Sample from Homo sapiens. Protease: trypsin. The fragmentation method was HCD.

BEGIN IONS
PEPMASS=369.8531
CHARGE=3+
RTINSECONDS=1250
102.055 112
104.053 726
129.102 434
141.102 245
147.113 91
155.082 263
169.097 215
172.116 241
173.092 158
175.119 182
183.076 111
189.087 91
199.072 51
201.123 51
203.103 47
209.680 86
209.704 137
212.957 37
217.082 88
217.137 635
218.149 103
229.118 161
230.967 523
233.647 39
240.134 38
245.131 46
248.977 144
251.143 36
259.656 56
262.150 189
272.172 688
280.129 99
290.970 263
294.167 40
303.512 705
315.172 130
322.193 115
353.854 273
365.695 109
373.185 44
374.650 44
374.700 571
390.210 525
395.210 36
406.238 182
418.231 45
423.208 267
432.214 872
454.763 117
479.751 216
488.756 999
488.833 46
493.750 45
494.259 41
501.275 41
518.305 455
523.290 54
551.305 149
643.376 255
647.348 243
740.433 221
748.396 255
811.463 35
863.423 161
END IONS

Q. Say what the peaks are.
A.
* 102.055 = immonium E
* 104.053 = immonium M
* 175.119 = y1
* 189.087 = int(DT-CO)
* 199.072 = int(DT-H2O)
* 201.123 = int(LD-CO)
* 217.082 = int(DT)
* 217.137 = a2
* 229.118 = int(LD)
* 245.131 = b2
* 251.143 = y4-NH3^2
* 259.656 = y4^2
* 262.150 = y2
* 315.172 = y5-H2O^2
* 365.695 = y6-H2O^2
* 373.185 = y3-NH3
* 374.700 = y6^2
* 390.210 = y3
* 423.208 = y7-H2O^2
* 432.214 = y7^2
* 479.751 = y8-H2O^2
* 488.756 = y8^2
* 501.275 = y4-NH3
* 518.305 = y4
* 647.348 = y5
* 748.396 = y6
* 863.423 = y7

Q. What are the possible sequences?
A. MLDTEKQSR
Conf.: 99%